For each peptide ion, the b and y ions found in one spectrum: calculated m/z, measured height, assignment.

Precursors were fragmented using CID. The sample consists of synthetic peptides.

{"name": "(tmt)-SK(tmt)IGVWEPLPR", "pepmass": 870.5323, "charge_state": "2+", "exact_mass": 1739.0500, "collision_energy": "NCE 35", "ions": {"272.172": [30, "y2"],"317.202": [10, "b1"],"385.256": [10, "y3"],"472.321": [20, "b5^2+"],"482.309": [939, "y4"],"565.360": [40, "b6^2+"],"611.351": [40, "y5"],"629.882": [150, "b7^2+"],"674.460": [150, "b2"],"678.408": [260, "b8^2+"],"712.435": [60, "y10^2+"],"734.950": [150, "b9^2+"],"783.476": [90, "b10^2+"],"787.544": [120, "b3"],"797.430": [150, "y6"],"844.566": [90, "b4"],"896.499": [30, "y7"],"943.634": [170, "b5"],"953.520": [190, "y8"],"1066.604": [90, "y9"],"1129.713": [130, "b6"],"1258.756": [999, "b7"],"1355.809": [20, "b8"],"1423.862": [50, "y10"],"1468.893": [180, "b9"],"1565.946": [80, "b10"]}}

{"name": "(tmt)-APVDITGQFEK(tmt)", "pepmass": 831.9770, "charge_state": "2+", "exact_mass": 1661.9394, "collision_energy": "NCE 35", "ions": {"301.207": [270, "b1"],"376.276": [180, "y1"],"398.260": [30, "b2"],"469.761": [20, "y6^2+"],"497.328": [70, "b3"],"505.318": [110, "y2"],"526.303": [20, "y7^2+"],"612.355": [999, "b4"],"652.387": [190, "y3"],"681.877": [180, "y10^2+"],"725.440": [180, "b5"],"780.445": [60, "y4"],"837.467": [130, "y5"],"883.509": [30, "b7"],"938.514": [290, "y6"],"1011.567": [70, "b8"],"1051.599": [819, "y7"],"1158.636": [70, "b9"],"1166.625": [130, "y8"],"1265.694": [20, "y9"],"1287.678": [140, "b10"],"1362.747": [679, "y10"]}}

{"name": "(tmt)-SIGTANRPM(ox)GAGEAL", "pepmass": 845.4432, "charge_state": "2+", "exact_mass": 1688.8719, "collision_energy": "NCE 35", "ions": {"317.202": [176, "b1"],"430.286": [176, "b2"],"487.308": [118, "b3"],"588.355": [118, "b4"],"651.345": [118, "b11^2+"],"659.393": [118, "b5"],"679.856": [59, "b12^2+"],"744.377": [999, "b13^2+"],"761.350": [176, "y8"],"773.435": [118, "b6"],"779.896": [294, "b14^2+"],"929.537": [294, "b7"],"1031.494": [59, "y10"],"1260.600": [176, "y13"],"1373.684": [59, "y14"]}}

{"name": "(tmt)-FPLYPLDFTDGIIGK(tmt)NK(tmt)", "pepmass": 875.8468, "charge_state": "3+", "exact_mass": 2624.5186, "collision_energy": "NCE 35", "ions": {"376.276": [190, "y1"],"377.239": [240, "b1"],"424.292": [20, "y3^2+"],"452.803": [60, "y4^2+"],"474.291": [20, "b2"],"490.319": [70, "y2"],"509.345": [70, "y5^2+"],"565.887": [30, "y6^2+"],"587.375": [90, "b3"],"594.397": [759, "y7^2+"],"651.911": [30, "y8^2+"],"702.435": [50, "y9^2+"],"750.439": [320, "b4"],"775.969": [360, "y10^2+"],"833.482": [100, "y11^2+"],"847.492": [240, "b5"],"890.024": [20, "y12^2+"],"904.598": [230, "y4"],"938.551": [470, "y13^2+"],"960.576": [50, "b6"],"1017.682": [140, "y5"],"1020.083": [110, "y14^2+"],"1068.611": [240, "b15^2+"],"1075.603": [170, "b7"],"1076.625": [290, "y15^2+"],"1125.151": [999, "y16^2+"],"1130.766": [30, "y6"],"1187.788": [120, "y7"],"1222.671": [30, "b8"],"1302.815": [30, "y8"],"1323.719": [20, "b9"],"1403.862": [20, "y9"],"1438.746": [150, "b10"],"1495.767": [20, "b11"],"1550.931": [30, "y10"],"1608.851": [20, "b12"],"1665.958": [10, "y11"],"1721.935": [20, "b13"],"1876.094": [30, "y13"]}}

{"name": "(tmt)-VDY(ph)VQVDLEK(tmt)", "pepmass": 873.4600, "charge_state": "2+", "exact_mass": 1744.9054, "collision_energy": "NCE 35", "ions": {"329.239": [120, "b1"],"376.276": [360, "y1"],"444.266": [410, "b2"],"505.318": [150, "y2"],"618.402": [999, "y3"],"687.295": [120, "b3"],"733.429": [380, "y4"],"786.364": [240, "b4"],"832.498": [290, "y5"],"914.422": [250, "b5"],"960.556": [170, "y6"],"1013.491": [280, "b6"],"1059.625": [110, "y7"],"1128.518": [999, "b7"],"1241.602": [120, "b8"],"1302.654": [270, "y8"],"1370.644": [260, "b9"],"1417.681": [200, "y9"]}}

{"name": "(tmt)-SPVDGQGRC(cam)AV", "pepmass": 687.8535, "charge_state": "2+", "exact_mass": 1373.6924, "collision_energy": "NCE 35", "ions": {"317.202": [140, "b1"],"505.255": [10, "y4"],"513.323": [50, "b3"],"513.780": [130, "b8^2+"],"529.756": [10, "y10^2+"],"562.277": [20, "y5"],"593.795": [50, "b9^2+"],"628.350": [909, "b4"],"629.314": [330, "b10^2+"],"747.357": [999, "y7"],"813.430": [50, "b6"],"862.384": [40, "y8"],"870.452": [20, "b7"],"961.452": [10, "y9"],"1058.505": [250, "y10"]}}

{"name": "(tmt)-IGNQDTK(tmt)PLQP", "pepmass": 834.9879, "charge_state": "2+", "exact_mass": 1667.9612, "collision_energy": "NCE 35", "ions": {"343.254": [20, "b1"],"454.266": [10, "y4"],"514.319": [10, "b3"],"608.359": [130, "b7^2+"],"642.377": [20, "b4"],"656.885": [10, "b8^2+"],"713.427": [180, "b9^2+"],"757.404": [160, "b5"],"777.456": [999, "b10^2+"],"811.524": [20, "y5"],"858.452": [10, "b6"],"912.572": [80, "y6"],"1215.710": [60, "b7"],"1326.721": [20, "y10"]}}

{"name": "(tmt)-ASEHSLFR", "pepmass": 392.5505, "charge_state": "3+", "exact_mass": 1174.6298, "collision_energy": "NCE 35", "ions": {"175.119": [208, "y1"],"261.655": [42, "y4^2+"],"301.207": [28, "b1"],"322.187": [180, "y2"],"327.674": [444, "b4^2+"],"330.185": [292, "y5^2+"],"371.190": [972, "b5^2+"],"388.239": [69, "b2"],"427.732": [97, "b6^2+"],"435.271": [361, "y3"],"438.222": [28, "y7^2+"],"501.266": [166, "b7^2+"],"517.282": [180, "b3"],"522.303": [999, "y4"],"659.362": [56, "y5"]}}

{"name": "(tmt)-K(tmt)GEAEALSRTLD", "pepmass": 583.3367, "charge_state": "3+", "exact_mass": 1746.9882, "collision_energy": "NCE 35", "ions": {"247.129": [39, "y2"],"294.218": [92, "b1^2+"],"322.728": [79, "b2^2+"],"387.250": [999, "b3^2+"],"422.768": [276, "b4^2+"],"452.740": [39, "y8^2+"],"487.290": [960, "b5^2+"],"488.259": [447, "y9^2+"],"504.278": [53, "y4"],"522.808": [855, "b6^2+"],"587.428": [39, "b1"],"591.310": [105, "y5"],"622.866": [342, "b8^2+"],"644.450": [13, "b2"],"700.917": [53, "b9^2+"],"704.394": [131, "y6"],"751.441": [105, "b10^2+"],"773.492": [53, "b3"],"775.431": [395, "y7"],"807.983": [13, "b11^2+"],"844.529": [13, "b4"],"904.473": [118, "y8"],"973.572": [26, "b5"],"975.511": [289, "y9"],"1044.609": [26, "b6"],"1104.553": [13, "y10"],"1157.693": [13, "b7"],"1161.575": [92, "y11"]}}

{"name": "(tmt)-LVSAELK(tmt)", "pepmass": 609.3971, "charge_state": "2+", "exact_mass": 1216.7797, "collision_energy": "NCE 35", "ions": {"343.254": [759, "b1"],"376.276": [360, "y1"],"442.323": [629, "b2"],"489.360": [619, "y2"],"529.355": [280, "b3"],"600.392": [500, "b4"],"618.402": [220, "y3"],"689.440": [280, "y4"],"729.434": [549, "b5"],"776.472": [999, "y5"],"842.518": [220, "b6"],"875.540": [859, "y6"]}}

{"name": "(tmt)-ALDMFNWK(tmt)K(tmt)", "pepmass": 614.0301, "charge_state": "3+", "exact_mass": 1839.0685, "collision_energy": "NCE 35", "ions": {"301.207": [80, "b1"],"367.270": [30, "y2^2+"],"376.276": [130, "y1"],"414.291": [60, "b2"],"460.310": [140, "y3^2+"],"517.332": [110, "y4^2+"],"529.318": [569, "b3"],"590.866": [80, "y5^2+"],"656.386": [999, "y6^2+"],"660.359": [80, "b4"],"713.899": [100, "y7^2+"],"732.907": [80, "b8^2+"],"733.534": [170, "y2"],"770.442": [230, "y8^2+"],"807.427": [140, "b5"],"919.613": [20, "y3"],"921.470": [70, "b6"],"1033.656": [20, "y4"],"1107.549": [20, "b7"],"1180.724": [10, "y5"]}}

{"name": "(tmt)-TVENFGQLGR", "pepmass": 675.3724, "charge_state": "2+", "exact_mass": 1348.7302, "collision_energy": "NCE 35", "ions": {"232.140": [50, "y2"],"331.218": [420, "b1"],"345.224": [120, "y3"],"430.286": [490, "b2"],"473.283": [50, "y4"],"530.305": [270, "y5"],"559.329": [999, "b3"],"677.373": [180, "y6"],"791.416": [989, "y7"],"820.440": [450, "b5"],"877.462": [330, "b6"],"920.458": [639, "y8"],"1005.520": [849, "b7"],"1019.527": [859, "y9"],"1118.604": [300, "b8"],"1175.626": [450, "b9"]}}

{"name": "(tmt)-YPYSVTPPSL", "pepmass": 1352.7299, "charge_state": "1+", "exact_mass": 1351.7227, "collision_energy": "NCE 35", "ions": {"393.234": [40, "b1"],"413.239": [60, "y4"],"514.287": [10, "y5"],"653.350": [70, "b3"],"740.382": [180, "b4"],"839.450": [360, "b5"],"940.498": [999, "b6"],"960.504": [110, "y9"],"1037.551": [10, "b7"],"1221.635": [70, "b9"]}}